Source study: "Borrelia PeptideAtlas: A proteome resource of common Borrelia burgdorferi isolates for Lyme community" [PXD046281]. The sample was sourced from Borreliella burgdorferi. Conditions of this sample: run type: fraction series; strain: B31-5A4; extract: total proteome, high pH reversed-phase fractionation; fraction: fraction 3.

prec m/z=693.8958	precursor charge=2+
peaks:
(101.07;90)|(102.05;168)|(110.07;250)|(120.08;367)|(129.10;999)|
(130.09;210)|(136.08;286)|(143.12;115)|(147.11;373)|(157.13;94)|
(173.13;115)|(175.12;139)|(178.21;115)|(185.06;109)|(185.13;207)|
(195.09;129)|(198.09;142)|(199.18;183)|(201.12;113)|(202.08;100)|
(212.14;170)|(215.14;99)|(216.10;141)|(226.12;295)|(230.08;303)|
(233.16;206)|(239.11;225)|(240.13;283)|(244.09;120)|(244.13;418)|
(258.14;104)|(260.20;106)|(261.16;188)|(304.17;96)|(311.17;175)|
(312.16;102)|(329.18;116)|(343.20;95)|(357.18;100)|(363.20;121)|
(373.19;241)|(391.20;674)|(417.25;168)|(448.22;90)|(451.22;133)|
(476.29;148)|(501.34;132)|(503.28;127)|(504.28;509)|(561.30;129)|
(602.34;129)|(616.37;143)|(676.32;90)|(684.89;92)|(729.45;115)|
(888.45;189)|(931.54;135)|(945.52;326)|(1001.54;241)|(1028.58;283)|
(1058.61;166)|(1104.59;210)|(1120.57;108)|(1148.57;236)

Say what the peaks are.
101.07 [a1] | 102.05 [E immonium] | 129.10 [y1-H2O] | 130.09 [y1-NH3] | 147.11 [y1] | 198.09 [b2-H2O] | 216.10 [b2] | 260.20 [y2] | 311.17 [b3-H2O] | 312.16 [b3-NH3] | 329.18 [b3] | 501.34 [y4] | 616.37 [y5] | 684.89 [prec-H2O^2] | 729.45 [y6] | 945.52 [y8] | 1058.61 [y9]

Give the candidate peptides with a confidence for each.
QSILSELN(deam)QLLK
Probability: 0.98

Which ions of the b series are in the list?
b2 and b3.

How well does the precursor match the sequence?
Calculated m/z: 693.8956; error: +0.3 ppm.